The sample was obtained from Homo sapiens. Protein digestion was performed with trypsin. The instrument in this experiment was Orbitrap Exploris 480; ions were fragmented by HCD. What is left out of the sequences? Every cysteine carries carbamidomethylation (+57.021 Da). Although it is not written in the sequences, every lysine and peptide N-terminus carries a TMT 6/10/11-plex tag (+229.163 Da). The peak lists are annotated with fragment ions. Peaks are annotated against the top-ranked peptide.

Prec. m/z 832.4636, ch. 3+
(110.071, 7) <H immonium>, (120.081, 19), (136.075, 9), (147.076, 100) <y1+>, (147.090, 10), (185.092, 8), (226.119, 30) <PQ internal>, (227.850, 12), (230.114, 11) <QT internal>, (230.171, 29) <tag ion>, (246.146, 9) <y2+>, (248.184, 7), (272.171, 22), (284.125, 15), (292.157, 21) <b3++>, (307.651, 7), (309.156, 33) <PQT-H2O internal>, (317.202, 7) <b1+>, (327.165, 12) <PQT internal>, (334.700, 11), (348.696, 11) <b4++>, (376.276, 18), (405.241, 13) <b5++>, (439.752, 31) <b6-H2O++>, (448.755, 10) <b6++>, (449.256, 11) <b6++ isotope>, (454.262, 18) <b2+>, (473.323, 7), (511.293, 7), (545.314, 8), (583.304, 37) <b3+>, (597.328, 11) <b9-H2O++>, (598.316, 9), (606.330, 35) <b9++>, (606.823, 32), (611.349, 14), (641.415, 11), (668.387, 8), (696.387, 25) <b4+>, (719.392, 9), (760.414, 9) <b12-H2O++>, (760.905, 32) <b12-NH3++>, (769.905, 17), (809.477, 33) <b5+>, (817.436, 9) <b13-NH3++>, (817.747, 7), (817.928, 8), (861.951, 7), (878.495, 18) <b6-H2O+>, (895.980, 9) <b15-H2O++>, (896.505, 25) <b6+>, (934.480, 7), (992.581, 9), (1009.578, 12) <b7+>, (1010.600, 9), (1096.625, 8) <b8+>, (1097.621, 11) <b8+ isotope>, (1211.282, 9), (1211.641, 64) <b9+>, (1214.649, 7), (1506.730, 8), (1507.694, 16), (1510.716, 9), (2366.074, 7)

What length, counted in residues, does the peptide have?
A total of 22 residues.

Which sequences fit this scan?
SHEILSISDPQTLASVLTAGVQ
Estimated probability: 90%

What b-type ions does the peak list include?
b1, b2, b3, b4, b5, b6, b7, b8 and b9.